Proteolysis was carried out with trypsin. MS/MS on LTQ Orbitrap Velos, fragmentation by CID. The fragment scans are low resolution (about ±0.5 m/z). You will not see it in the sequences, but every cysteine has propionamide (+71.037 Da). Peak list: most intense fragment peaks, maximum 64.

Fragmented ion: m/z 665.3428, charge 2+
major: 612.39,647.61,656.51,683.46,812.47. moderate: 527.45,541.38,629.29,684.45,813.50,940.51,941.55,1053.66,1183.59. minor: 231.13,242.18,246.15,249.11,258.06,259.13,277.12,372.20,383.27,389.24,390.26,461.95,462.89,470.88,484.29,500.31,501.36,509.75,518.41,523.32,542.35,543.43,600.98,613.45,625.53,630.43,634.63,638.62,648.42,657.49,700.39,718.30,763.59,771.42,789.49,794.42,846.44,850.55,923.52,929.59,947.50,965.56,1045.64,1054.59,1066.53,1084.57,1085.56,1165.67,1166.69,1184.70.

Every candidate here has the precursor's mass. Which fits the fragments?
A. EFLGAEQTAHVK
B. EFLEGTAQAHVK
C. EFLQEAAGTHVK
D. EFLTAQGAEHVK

(C)

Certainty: confident
Peak identities: a2 (249.11), b2 (277.12), b3-18 (372.20), y3 (383.27), y9^2 (470.88), y4 (484.29), b4-18 (500.31), y5-18 (523.32), y10^2 (527.45), y5 (541.38), y5 13C (542.35), y11^2 (600.98), y6 (612.39), y6 13C (613.45), b5-18 (629.29), parent-18^2 (656.51), y7 (683.46), y7 13C (684.45), b6-18 (700.39), b6 (718.30), b7-18 (771.42), b7 (789.49), y8-18 (794.42), y8 (812.47), y8 13C (813.50), b8 (846.44), y9-17 (923.52), y9 (940.51), y9 13C (941.55), b9 (947.50), y10 (1053.66), y10 13C (1054.59), b10-18 (1066.53), b10 (1084.57), b10 13C (1085.56), b11-18 (1165.67), b11 (1183.59), b11 13C (1184.70)